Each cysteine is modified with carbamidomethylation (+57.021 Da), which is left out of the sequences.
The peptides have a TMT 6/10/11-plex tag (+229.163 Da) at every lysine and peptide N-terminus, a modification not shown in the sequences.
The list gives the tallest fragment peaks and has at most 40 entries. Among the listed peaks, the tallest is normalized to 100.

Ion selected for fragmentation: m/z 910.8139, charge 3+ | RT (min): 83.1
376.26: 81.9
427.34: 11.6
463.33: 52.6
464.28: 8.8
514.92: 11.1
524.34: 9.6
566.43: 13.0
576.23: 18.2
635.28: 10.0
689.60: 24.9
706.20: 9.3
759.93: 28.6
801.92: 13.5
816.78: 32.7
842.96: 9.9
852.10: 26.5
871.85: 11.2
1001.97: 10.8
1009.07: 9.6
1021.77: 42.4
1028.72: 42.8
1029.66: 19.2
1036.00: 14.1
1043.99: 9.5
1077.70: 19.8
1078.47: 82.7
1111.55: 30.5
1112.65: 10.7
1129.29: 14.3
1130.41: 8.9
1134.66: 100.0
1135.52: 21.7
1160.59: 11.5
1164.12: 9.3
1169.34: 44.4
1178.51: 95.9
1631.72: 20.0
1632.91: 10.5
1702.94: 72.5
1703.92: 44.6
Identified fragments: 376.26 = y1+; 463.33 = y2+; 576.23 = y3+; 689.60 = y4+; 1028.72 = y7+; 514.92 = y7++; 801.92 = y12++; 759.93 = b10++; 1631.72 = b11+; 816.78 = b11++; 1702.94 = b12+; 852.10 = b12++; 1021.77 = b15++; 1078.47 = b16++; 1134.66 = b17++; 1178.51 = b18++; 871.85 = y14-H3PO4++; 1111.55 = b7-H2O+; 1169.34 = b18-H2O++; 842.96 = b12-H2O++ or y13-H3PO4++; 1129.29 = b18-H3PO4++ or b7+; 464.28 = y2+ 13C; 1029.66 = y7+ 13C; 1112.65 = b7-H2O+ 13C; 1632.91 = b11+ 13C; 1703.92 = b12+ 13C
Proposed sequence: TWTLCGT(ph)PEYLAPEIILSK (low) / TWT(ph)LCGTPEYLAPEIILSK (very low) / TWTLCGTPEY(ph)LAPEIILSK (very low) / T(ph)WTLCGTPEYLAPEIILSK (very low)

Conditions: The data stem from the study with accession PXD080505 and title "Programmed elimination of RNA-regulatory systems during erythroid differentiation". Species in the dataset: Homo sapiens and Mus musculus. Experimental condition: material: sorted blood reticulocytes; method: TMT multiplexed, SPS-MS3 with FAIMS; fraction: BPRP fraction 07. Proteolysis: trypsin. Fragmentation type: CID. Fragment tolerance: 0.5 m/z.